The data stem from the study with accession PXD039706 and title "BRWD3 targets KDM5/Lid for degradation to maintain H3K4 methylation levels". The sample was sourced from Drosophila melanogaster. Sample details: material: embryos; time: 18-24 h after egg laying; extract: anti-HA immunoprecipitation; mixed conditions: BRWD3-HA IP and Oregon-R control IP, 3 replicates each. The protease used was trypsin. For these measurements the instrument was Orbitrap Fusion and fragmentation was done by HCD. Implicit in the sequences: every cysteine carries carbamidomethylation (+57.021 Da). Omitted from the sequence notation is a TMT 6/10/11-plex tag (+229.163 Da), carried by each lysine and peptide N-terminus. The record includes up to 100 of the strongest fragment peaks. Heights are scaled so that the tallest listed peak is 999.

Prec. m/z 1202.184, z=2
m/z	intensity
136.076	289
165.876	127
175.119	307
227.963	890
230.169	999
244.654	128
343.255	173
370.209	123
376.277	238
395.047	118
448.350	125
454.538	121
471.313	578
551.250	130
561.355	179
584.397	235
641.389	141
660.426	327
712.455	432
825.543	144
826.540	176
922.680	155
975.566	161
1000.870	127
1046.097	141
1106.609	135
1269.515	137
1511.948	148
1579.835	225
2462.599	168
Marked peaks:
ion	m/z
cleaved tag	230.169
b1	343.255
int. QIQ	370.209
y1	376.277
b2	471.313
y3	561.355
b3	584.397
y4	660.426
b4	712.455
b5	825.543
y7	975.566
y8	1106.609
Peptide call: LQIQITELEMSLDVANK (99%)
Mods: only the fixed ones
Matched intensity: 50%
Cleavages seen: 10 of 16
Organism: Drosophila melanogaster
Order not shown by the fragments: T6-E9, S11-D13, A15-N16